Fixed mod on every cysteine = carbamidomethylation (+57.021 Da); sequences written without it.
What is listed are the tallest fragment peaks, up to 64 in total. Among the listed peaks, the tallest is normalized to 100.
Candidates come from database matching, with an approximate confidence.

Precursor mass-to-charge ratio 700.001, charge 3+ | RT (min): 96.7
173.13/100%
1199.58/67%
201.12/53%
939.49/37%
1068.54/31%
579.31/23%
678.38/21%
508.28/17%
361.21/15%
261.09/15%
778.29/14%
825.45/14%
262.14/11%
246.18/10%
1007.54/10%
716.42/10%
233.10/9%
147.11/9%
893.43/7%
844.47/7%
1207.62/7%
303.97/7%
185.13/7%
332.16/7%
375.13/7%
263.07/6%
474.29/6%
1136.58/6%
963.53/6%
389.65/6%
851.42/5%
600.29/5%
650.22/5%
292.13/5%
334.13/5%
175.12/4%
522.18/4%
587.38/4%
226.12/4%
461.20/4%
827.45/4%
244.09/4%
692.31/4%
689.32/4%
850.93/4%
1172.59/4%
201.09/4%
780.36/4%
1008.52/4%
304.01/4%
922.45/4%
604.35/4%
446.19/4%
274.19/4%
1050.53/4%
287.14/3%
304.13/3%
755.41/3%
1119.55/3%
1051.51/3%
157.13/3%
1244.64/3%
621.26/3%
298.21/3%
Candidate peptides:
1. DM(+15.99)MQQQLAEYQELLDVK (prob. 90%)
2. DMM(+15.99)QQQLAEYQELLDVK (prob. 5%)
Same sequence; the site is what is uncertain.
Modified residues: oxidation on M2; Theoretical neutral mass: 2096.9758 Da; Backbone bonds with an ion: 13 of 16; Order not fixed by the main ion series: D1-M2, M3-Q5
Assigned peaks for the leading candidate: 147.11 [y1]; 246.18 [y2]; 361.21 [y3]; 474.29 [y4]; 587.38 [y5]; 716.42 [y6]; 844.47 [y7]; 1007.54 [y8]; 1136.58 [y9]; 1207.62 [y10]; 263.07 [b2]; 650.22 [b5]; 778.29 [b6]; 827.45 [y7-17]; 1119.55 [y9-17]
Likely interfering peptide: TVMENFVAFVDK [z=2] - 201.12 [b2]; 262.14 [y2]; 332.16 [b3]; 461.20 [b4]; 508.28 [y4]; 579.31 [y5]; 678.38 [y6]; 825.45 [y7]; 939.49 [y8]; 1068.54 [y9]; 1199.58 [y10]

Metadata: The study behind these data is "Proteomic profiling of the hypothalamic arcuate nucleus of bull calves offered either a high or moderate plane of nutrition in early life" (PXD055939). Sampled organism(s): Bos taurus. Tissue homogenised with beads, protein extracted and digested with the PreOmics iST kit; peptides in 3% acetonitrile/0.1% formic acid analysed by label-free nanoLC-MS/MS on an M-Class UPLC coupled to a Q Exactive HF-X; MaxQuant/Andromeda search. Recorded for this sample: material: hypothalamic arcuate nucleus. Peptides were produced with trypsin as the protease. Fragmentation was done with HCD.